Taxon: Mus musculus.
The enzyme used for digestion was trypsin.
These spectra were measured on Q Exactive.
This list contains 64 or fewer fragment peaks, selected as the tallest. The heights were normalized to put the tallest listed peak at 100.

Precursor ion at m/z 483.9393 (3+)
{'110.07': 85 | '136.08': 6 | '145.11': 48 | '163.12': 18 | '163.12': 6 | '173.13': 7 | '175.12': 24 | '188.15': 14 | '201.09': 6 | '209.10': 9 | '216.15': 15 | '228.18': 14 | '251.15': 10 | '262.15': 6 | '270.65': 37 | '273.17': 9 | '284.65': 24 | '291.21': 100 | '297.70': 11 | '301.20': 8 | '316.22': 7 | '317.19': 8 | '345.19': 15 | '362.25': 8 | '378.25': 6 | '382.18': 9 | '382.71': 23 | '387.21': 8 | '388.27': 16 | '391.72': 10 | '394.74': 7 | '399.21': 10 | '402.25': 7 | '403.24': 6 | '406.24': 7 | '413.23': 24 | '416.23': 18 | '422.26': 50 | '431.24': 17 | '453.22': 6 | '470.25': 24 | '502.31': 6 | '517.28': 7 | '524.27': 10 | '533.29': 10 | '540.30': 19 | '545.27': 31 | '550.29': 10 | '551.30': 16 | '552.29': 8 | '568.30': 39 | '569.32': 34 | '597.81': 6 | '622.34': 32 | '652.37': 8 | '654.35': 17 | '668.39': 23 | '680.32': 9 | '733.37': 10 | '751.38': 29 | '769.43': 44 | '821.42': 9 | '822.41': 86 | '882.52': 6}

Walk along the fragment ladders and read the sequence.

In neutral form, the 3+ precursor at m/z 483.9393 has a mass of 1448.796 Da.

Here is the y series, read from the C-terminus and starting from water plus a proton (19.018):
y1 175.12: +156.10 = R
y2 262.15: +87.03 = S
y3 399.21: +137.06 = H
y4 470.25: +71.04 = A
y5 569.32: +99.07 = V
y6 668.39: +99.07 = V
y7 769.43: +101.04 = T
y8 882.52: +113.09 = L/I
MH+ minus the last y ion: 567.28 = a stretch that the mass alone does not identify

b series from the N-terminal end, starting value H+ (1.007):
b1 273.17: +272.16 = Q with the terminal +144.10
b3 431.24: +158.07 = a gap that fits A + S, or G + T (order open)
b4 568.30: +137.06 = H

Result: (+144.10)-Q(158.07 Da)HLTVVAHSR, incomplete where a mass is shown. L stands for leucine or isoleucine, which have the same mass.

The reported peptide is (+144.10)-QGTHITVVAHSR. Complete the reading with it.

GT accounts for the 158.07 gap (calc. 158.069).
The whole peptide comes to 1448.797 Da, against 1448.796 measured.

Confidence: almost certain, 99%
Matched peaks:
| m/z | ion |
|---|---|
| 175.12 | y1 |
| 262.15 | y2 |
| 399.21 | y3 |
| 470.25 | y4 |
| 569.32 | y5 |
| 668.39 | y6 |
| 769.43 | y7 |
| 882.52 | y8 |
| 273.17 | b1 |
| 431.24 | b3 |
| 568.30 | b4 |
| 284.65 | b4^2+ |
| 391.72 | b6^2+ |
| 382.18 | y3-NH3 |
| 453.22 | y4-NH3 |
| 551.30 | y5-H2O |
| 552.29 | y5-NH3 |
| 413.23 | b3-H2O |
| 550.29 | b4-H2O |
| 382.71 | b6-H2O^2+ |
| 403.24 | a3 |
| 540.30 | a4 |
| 110.07 | Imm-H |
| 145.11 | cleaved tag |